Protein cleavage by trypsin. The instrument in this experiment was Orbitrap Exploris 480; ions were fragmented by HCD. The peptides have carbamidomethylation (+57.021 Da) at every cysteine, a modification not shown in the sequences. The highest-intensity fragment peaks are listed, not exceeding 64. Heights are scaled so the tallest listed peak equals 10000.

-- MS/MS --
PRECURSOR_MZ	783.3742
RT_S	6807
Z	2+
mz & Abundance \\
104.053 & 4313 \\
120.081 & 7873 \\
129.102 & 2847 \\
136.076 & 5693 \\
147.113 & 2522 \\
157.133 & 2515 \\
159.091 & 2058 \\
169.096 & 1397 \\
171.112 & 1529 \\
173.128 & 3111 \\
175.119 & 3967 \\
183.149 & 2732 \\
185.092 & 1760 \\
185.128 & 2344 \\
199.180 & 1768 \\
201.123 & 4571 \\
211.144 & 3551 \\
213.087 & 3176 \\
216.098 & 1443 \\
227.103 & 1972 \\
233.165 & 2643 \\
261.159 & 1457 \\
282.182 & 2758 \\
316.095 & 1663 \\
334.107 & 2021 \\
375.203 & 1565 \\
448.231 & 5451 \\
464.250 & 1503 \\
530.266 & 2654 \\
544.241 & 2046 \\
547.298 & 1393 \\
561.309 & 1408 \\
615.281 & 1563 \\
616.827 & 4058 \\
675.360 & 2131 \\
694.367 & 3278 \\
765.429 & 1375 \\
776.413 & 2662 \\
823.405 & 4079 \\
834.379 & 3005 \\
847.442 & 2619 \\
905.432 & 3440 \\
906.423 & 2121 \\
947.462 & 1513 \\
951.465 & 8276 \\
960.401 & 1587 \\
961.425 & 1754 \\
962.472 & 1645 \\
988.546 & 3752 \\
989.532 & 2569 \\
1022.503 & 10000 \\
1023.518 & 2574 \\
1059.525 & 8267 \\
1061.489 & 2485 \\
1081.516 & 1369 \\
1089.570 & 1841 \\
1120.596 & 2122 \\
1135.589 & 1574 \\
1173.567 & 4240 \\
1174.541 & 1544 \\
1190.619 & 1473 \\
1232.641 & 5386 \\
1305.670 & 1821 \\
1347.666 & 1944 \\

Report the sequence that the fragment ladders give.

The precursor at m/z 783.3742 with charge 2+ has a neutral mass of 1564.734 Da.

We read the y series from the C-terminus, starting from water plus a proton (19.018):
y1 175.119: +156.101 = R
y3 448.231: +273.112 = possibly C(+57.02) + L/I, or S + W (order not shown)
y4 547.298: +99.067 = V
y5 694.367: +147.069 = F
y6 823.405: +129.038 = E
y7 951.465: +128.060 = Q
y8 1022.503: +71.038 = A
y9 1135.589: +113.086 = L/I
y10 1232.641: +97.052 = P
y11 1347.666: +115.025 = D
Mass difference, last y ion to MH+: 218.08 = possibly A + M(+15.99), or M + S (order not shown)

b series, N-terminal residue first, counted from a proton (1.007):
b? 334.107: +333.100 = possibly M(+15.99) + W (order not shown)
b? 544.241: +210.134 = possibly L/I + P (order not shown)
b? 615.281: +71.040 = A

The steps fix [gap 218.08]DPLAQEFV[gap 273.112]R, where a mass stands for residues that they leave open. Mass does not tell L from I, so L stands for either.

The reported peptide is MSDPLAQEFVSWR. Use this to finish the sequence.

MS accounts for the 218.08 gap (calc. 218.073).
SW accounts for the 273.112 gap (calc. 273.111).
Peptide mass: 1564.734 Da (calculated).

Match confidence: 99%
Explained peaks: 1022.503 is y8+ | 951.465 is y7+ | 120.081 is imm. F | 448.231 is y3+ | 1232.641 is y10+ | 104.053 is imm. M | 823.405 is y6+ | 616.827 is y10++ | 175.119 is y1+ | 694.367 is y5+ | 282.182 is int. PLA | 530.266 is y4-NH3+ | 159.091 is imm. W | 544.241 is b5+ | 334.107 is b3+ | 1347.666 is y11+ | 316.095 is b3-H2O+ | 1135.589 is y9+ | 615.281 is b6+ | 547.298 is y4+